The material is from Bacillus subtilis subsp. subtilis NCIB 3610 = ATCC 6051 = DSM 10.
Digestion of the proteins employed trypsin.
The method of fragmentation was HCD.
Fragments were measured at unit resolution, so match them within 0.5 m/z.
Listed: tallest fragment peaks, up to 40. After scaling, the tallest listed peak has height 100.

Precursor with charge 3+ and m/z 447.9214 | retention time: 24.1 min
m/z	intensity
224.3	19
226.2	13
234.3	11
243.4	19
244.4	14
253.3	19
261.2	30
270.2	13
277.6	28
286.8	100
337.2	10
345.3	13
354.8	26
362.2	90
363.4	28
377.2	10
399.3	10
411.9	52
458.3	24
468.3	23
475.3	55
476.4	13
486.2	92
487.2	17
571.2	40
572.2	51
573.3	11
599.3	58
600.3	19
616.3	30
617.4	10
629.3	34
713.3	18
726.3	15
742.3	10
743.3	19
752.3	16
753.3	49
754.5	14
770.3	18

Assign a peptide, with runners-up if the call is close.
IRESINGPITNK (0.99)

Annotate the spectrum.
261.2 = y2 | 270.2 = b2 | 286.8 = y5++ | 362.2 = y3 | 363.4 = y3 iso1 | 399.3 = b3 | 475.3 = y4 | 476.4 = y4 iso1 | 486.2 = b4 | 487.2 = b4 iso1 | 572.2 = y5 | 573.3 = y5 iso1 | 599.3 = b5 | 600.3 = b5 iso1 | 629.3 = y6 | 713.3 = b6 | 726.3 = y7-NH3 | 743.3 = y7 | 770.3 = b7

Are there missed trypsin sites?
1: after R2.

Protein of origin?
Uncharacterized protein YfmG (yfmG, O34722), residues 473 to 484.

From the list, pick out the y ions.
y2, y3, y4, y5, y6 and y7.

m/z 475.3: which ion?
m/z 475.3 is labelled y4, which refers to the last 4 residues (ITNK), charge 1+.